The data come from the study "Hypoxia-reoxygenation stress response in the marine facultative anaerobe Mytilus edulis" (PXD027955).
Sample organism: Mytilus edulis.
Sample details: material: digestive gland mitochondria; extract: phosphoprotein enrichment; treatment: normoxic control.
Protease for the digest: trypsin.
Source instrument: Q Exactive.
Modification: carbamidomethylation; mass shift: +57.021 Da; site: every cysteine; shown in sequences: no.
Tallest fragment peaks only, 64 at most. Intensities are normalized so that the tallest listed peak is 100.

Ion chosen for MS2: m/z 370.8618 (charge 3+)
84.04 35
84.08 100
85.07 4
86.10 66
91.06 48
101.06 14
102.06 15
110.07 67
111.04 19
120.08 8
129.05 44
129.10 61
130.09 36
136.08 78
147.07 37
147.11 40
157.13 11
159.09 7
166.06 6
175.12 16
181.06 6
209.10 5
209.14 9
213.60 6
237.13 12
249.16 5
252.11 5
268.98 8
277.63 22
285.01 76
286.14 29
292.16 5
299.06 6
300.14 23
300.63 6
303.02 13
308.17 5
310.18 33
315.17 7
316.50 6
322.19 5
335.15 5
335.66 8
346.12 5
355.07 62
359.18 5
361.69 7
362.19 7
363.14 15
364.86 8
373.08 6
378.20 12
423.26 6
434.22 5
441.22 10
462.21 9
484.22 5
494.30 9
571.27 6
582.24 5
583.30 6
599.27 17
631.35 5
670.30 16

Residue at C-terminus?
K, that is, lysine.

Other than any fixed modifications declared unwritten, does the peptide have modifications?
No modification to report.

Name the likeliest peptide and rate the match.
ENHVHAIYK
Reliability: 99%

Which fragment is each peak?
| m/z | ion |
|---|---|
| 84.08 | imm. K-NH3 |
| 136.08 | imm. Y |
| 110.07 | imm. H |
| 86.10 | imm. L/I |
| 129.10 | y1-H2O |
| 147.11 | y1 |
| 130.09 | y1-NH3 |
| 84.04 | imm. E-H2O |
| 310.18 | y2 |
| 300.14 | b5-H2O++ |
| 599.27 | b5-H2O |
| 670.30 | b6-H2O |
| 363.14 | b3-H2O |
| 102.06 | a1 |
| 462.21 | b4-H2O |
| 494.30 | y4 |
| 335.66 | b6-H2O++ |
| 364.86 | precursor-H2O+++ |
| 423.26 | y3 |
| 322.19 | internal HAI |
| 292.16 | y2-H2O |
| 308.17 | internal VHA |
| 631.35 | y5 |

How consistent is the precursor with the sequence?
Error in ppm: +1.6 (calculated m/z 370.8612).

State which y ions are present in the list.
y1, y2, y3, y4 and y5.

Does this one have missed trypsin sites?
Zero missed sites.